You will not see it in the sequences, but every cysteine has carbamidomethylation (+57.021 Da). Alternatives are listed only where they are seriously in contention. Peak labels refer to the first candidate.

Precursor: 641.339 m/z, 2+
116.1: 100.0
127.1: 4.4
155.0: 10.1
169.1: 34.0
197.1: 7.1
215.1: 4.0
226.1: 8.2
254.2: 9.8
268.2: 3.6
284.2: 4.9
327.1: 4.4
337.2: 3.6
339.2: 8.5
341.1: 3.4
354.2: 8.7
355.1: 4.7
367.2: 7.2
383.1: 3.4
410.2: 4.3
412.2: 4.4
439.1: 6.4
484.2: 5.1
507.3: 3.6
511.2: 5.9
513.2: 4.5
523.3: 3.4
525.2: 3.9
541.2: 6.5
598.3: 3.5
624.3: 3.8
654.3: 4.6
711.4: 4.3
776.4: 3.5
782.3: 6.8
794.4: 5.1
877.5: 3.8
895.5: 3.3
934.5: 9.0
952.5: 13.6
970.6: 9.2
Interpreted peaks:
y1 116.1
y2-H2O 197.1
y2 215.1
b3 268.2
a4 339.2
b4 367.2
b6-H2O 507.3
b6 525.2
b7 654.3
b8 711.4
b9-H2O 794.4
b10-H2O 895.5
b11-H2O 952.5
b11 970.6
Peptide: LGPVSAEGTTGPVP
Assignment confidence: firm
Formula: C56H92N14O20
Share of listed intensity explained: 51%
Bond coverage: 8 of 13
Specificity: one end was not made by the enzyme
Order taken from the database: L1-P3, S5-A6, T9-G11

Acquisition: The sample was digested using trypsin. Fragmentation by HCD. Fragments were measured at unit resolution, so match them within 0.5 m/z.